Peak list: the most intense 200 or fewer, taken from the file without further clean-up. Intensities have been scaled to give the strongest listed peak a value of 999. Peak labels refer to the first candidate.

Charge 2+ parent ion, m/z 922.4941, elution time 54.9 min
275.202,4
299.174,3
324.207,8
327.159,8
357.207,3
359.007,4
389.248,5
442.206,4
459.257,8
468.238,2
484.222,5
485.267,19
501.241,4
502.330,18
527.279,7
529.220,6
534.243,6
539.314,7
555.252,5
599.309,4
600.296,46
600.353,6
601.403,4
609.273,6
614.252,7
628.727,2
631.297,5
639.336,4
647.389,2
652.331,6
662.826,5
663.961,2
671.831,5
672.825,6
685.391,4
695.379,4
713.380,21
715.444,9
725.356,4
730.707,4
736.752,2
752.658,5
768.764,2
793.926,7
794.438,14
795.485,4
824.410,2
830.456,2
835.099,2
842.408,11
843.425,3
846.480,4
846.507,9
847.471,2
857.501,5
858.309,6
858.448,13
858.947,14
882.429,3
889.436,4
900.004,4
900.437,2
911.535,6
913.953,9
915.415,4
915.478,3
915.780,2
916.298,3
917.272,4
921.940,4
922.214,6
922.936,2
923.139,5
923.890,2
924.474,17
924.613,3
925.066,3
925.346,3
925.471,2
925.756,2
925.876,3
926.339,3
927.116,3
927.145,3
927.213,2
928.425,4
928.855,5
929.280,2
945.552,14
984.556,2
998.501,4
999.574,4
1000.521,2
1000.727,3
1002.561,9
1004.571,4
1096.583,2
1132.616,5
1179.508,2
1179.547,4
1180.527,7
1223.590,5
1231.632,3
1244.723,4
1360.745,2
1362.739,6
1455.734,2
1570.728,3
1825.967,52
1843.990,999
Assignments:
389.248  y3 +NKK
502.330  y4 +L
601.403  y5 +V
715.444  y6 +N
846.480  y7 +M
945.552  y8 +V
1002.561  y9 +G
793.926  y14²⁺
858.448  y15²⁺ +E
485.267  b4
600.296  b5 +D
713.380  b6 +I
998.501  b9 +EGV
671.831  b12²⁺ +MNV
1455.734  b13 +L
468.238  b4-NH3
824.410  b7-H2O
662.826  b12-H2O²⁺
1843.990  parent
858.947  y15²⁺ isotope
Candidate: KENLDIEGVMNVLNKK
Confidence in the match: highly likely
Formula: C79H138N22O26S
Theoretical neutral mass: 1842.9873 Da
Error: -7.4 ppm
Share of listed intensity explained: 73%
Bond coverage: 12 of 15
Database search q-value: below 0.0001

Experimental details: Digestion enzyme: trypsin.